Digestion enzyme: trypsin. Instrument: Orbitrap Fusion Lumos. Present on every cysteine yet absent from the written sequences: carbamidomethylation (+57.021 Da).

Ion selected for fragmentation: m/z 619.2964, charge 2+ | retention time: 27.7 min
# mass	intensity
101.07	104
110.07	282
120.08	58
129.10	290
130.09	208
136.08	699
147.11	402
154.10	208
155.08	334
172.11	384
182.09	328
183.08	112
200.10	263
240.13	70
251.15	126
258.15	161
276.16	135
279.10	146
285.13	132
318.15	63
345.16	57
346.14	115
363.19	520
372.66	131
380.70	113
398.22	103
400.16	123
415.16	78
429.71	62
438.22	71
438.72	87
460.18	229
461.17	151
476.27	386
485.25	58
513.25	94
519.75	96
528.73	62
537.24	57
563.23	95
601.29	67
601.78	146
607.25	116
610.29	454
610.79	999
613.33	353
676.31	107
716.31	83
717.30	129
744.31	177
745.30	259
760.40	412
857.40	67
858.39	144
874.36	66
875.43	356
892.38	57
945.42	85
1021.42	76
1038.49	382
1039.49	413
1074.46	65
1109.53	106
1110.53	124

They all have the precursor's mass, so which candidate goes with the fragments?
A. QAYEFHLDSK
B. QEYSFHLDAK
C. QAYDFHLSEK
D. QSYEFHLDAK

C: QAYDFHLSEK. The counts of b and y ions that match are 7 for A, 2 for B, 13 for C and 2 for D.

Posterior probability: 99%
Interpreted peaks: {"a1": 101.07, "H immonium": 110.07, "F immonium": 120.08, "y1-H2O": 129.10, "y1-NH3": 130.09, "Y immonium": 136.08, "y1": 147.11, "a2": 172.11, "b2-H2O": 182.09, "b2-NH3": 183.08, "b2": 200.10, "internal HL": 251.15, "y2-H2O": 258.15, "y2": 276.16, "internal YD": 279.10, "internal FH": 285.13, "b3-H2O": 345.16, "b3-NH3": 346.14, "y3": 363.19, "b6-H2O++": 372.66, "y6++": 380.70, "internal FHL": 398.22, "internal DFH": 400.16, "y7-NH3++": 429.71, "y7++": 438.22, "b4-H2O": 460.18, "b4-NH3": 461.17, "y4": 476.27, "internal FHLS": 485.25, "internal DFHL": 513.25, "y8++": 519.75, "b9-H2O++": 537.24, "internal YDFH": 563.23, "b5-H2O": 607.25, "p-H2O++": 610.29, "y5": 613.33, "b6-H2O": 744.31, "b6-NH3": 745.30, "y6": 760.40, "y7": 875.43, "b8-NH3": 945.42, "y8": 1038.49, "y8 iso1": 1039.49, "b9-NH3": 1074.46, "y9": 1109.53, "y9 iso1": 1110.53}